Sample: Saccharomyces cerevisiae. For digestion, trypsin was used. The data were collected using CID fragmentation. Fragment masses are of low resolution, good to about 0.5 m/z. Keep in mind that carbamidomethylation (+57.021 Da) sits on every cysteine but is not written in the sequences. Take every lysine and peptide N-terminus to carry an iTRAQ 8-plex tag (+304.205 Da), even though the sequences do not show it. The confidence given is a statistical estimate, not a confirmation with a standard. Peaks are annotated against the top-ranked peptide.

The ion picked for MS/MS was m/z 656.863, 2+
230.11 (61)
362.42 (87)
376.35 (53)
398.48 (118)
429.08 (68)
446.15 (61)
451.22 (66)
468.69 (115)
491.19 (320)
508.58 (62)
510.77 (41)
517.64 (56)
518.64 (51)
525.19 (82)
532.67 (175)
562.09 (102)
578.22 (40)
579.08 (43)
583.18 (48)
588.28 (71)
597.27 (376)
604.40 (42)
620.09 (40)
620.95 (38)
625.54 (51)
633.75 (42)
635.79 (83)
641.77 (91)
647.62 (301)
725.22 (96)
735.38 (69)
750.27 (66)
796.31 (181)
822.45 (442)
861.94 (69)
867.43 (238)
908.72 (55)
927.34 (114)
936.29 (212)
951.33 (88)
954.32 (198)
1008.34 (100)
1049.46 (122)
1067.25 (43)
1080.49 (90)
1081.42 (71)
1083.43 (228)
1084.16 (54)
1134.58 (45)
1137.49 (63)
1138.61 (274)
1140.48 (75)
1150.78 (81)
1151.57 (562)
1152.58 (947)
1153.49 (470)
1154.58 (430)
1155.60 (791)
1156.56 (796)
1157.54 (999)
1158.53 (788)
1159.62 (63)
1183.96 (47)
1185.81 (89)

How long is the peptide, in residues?
The peptide is 10 residues long.

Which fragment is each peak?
{"446.15": "y4+", "588.28": "y6+ +AA", "735.38": "y7+ +F", "822.45": "y8+ +S", "951.33": "y9+ +E", "491.19": "b2+ +GE", "578.22": "b3+ +S", "725.22": "b4+ +F", "796.31": "b5+ +A", "867.43": "b6+ +A", "954.32": "b7+ +S", "1138.61": "b9+ +IA", "1049.46": "b8-H2O+", "647.62": "prec-H2O++"}

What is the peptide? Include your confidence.
GESFAASIAR (very high)